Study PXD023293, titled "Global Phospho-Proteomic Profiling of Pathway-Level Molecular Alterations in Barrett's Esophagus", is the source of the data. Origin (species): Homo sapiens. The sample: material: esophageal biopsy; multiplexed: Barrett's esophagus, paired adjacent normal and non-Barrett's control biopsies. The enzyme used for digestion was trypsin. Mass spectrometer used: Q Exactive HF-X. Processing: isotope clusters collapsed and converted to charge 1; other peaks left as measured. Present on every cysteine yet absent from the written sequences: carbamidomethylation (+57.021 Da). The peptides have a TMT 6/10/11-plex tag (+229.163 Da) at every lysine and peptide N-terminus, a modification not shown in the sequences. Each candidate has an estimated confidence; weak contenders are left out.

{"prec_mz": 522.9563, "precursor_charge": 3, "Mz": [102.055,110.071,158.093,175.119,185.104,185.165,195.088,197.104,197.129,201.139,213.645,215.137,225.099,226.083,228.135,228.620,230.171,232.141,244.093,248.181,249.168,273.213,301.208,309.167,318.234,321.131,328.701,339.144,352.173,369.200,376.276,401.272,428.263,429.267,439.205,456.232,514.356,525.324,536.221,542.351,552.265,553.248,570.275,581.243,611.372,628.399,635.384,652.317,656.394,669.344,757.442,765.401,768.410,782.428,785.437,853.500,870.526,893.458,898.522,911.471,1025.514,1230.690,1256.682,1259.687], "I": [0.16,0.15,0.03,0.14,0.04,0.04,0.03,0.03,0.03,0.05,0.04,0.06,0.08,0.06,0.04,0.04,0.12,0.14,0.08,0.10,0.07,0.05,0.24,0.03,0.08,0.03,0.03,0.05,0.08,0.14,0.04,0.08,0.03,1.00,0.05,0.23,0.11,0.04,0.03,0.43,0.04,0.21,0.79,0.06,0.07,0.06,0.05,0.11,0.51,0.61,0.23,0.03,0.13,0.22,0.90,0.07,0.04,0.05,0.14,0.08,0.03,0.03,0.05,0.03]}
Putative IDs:
- AQLNELVNSHGR	99%
Mods: only the fixed ones
Molecular formula: C63[13C]4H112N21[15N]O21
Calculated monoisotopic mass: 1565.8477 Da
Precursor error: -0.4 ppm
Explained intensity: 89%
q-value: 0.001
Source protein: Envoplakin (EVPL, Q92817)
Residues: 1275-1286
Organism: Homo sapiens
Order taken from the database: none
Peak identities: 102.055 -> Imm-E, 110.071 -> Imm-H, 158.093 -> y1-NH3, 175.119 -> y1, 185.104 -> y3^2+, 195.088 -> HG internal, 197.104 -> SH-CO internal, 225.099 -> SH internal, 226.083 -> NE-H2O internal, 228.135 -> LN internal, 228.620 -> y4^2+, 230.171 -> tag ion, 232.141 -> y2, 244.093 -> NE internal, 273.213 -> a1, 301.208 -> b1, 321.131 -> NSH-H2O internal, 339.144 -> NSH internal, 352.173 -> y3-NH3, 369.200 -> y3, 401.272 -> a2, 429.267 -> b2, 439.205 -> y4-NH3, 456.232 -> y4, 514.356 -> a3, 525.324 -> b3-NH3, 542.351 -> b3, 552.265 -> y5-H2O, 553.248 -> y5-NH3, 570.275 -> y5, 628.399 -> a4, 652.317 -> y6-NH3, 656.394 -> b4, 669.344 -> y6, 757.442 -> a5, 765.401 -> y7-NH3, 768.410 -> b5-NH3, 782.428 -> y7, 785.437 -> b5, 870.526 -> a6, 893.458 -> y8-H2O, 898.522 -> b6, 911.471 -> y8, 1025.514 -> y9